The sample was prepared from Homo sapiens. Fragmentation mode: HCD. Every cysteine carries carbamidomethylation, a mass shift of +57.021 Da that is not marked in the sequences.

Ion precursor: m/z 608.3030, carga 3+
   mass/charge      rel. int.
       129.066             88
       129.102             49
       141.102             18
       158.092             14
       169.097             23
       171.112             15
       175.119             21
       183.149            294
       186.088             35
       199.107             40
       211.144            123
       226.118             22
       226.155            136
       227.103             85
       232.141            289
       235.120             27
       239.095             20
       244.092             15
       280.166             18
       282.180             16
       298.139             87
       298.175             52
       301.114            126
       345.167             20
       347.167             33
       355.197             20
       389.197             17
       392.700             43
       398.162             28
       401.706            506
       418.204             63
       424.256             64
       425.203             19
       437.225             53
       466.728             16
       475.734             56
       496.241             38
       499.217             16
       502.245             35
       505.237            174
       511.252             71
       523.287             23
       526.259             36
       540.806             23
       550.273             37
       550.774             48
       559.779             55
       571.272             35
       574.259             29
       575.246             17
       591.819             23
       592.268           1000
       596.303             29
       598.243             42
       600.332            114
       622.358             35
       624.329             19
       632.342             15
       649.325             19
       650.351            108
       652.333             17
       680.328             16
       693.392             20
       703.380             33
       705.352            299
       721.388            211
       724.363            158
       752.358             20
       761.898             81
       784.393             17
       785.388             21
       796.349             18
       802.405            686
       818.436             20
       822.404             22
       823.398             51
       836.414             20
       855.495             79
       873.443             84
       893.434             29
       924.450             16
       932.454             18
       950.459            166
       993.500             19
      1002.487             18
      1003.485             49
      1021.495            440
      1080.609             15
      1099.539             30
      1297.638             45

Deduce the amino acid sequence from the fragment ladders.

The neutral mass of the precursor (m/z 608.3030, 3+) is 1821.887 Da.

y series, C-terminal residue first, counted from water plus a proton (19.018):
y1 175.119: +156.101 = R
y2 232.141: +57.022 = G
y3 347.167: +115.026 = D
y4 418.204: +71.037 = A
y5 505.237: +87.033 = S
y6 592.268: +87.031 = S
y7 705.352: +113.084 = L/I
y8 802.405: +97.053 = P
y9 873.443: +71.038 = A
y10 1002.487: +129.044 = E
y11 1099.539: +97.052 = P
y13 1297.638: +198.099 = a gap that fits P + T (order open)
Beyond the last y ion, up to the whole peptide (MH+): 525.26 = a stretch of undetermined residues

With a proton (1.007) as the starting point, the b ladder from the N-terminus reads:
b 129.066: +128.059 = a gap that fits Q, or A + G (order open)
b 186.088: +57.022 = G
b 301.114: +115.026 = D
b 526.259: +225.145 = a gap that fits K + P (order open)
b 724.363: +198.104 = a gap that fits P + T (order open)
b 950.459: +226.096 = a gap that fits E + P (order open)
b 1021.495: +71.036 = A

Sequence with mass gaps: {128.059}GD{225.145}{198.104}PEAPLSSADGR. Any L could be I.

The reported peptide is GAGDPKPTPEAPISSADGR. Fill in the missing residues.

Gap 128.059 -> GA (128.059)
Gap 225.145 -> PK (225.148)
Gap 198.104 -> PT (198.100)
Total: 1821.886 Da calculated, 1821.887 Da from the precursor.

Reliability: 99%
Peak annotations: b2 (129.066), internal AP-CO (141.102), a3 (158.092), internal AP (169.097), internal PT-CO (171.112), y1 (175.119), internal PI-CO (183.149), b3 (186.088), internal PT (199.107), internal PI (211.144), internal PK (226.155), internal PE (227.103), y2 (232.141), internal AGD (244.092), internal PIS-H2O (280.166), internal API (282.180), internal PEA (298.139), internal PIS (298.175), b4 (301.114), y3 (347.167), y8-H2O++ (392.700), y8++ (401.706), y4 (418.204), internal PKPT (424.256), internal PTPE (425.203), y9++ (437.225), b10-H2O++ (466.728), b10++ (475.734), internal PTPEA (496.241), b11-H2O++ (502.245), y5 (505.237), b11++ (511.252), b6 (526.259), y11++ (550.273), b12-H2O++ (550.774), b12++ (559.779), internal PISSAD (571.272), y6-H2O (574.259), y6-NH3 (575.246), y6 (592.268), y13++ (649.325), internal PKPTPE (650.351), y7 (705.352), b8 (724.363), y15++ (761.898), y8-H2O (784.393), y8 (802.405), y9 (873.443), b10-H2O (932.454), b10 (950.459), a11 (993.500), y10 (1002.487), b11-H2O (1003.485), b11 (1021.495), y11 (1099.539), y13 (1297.638)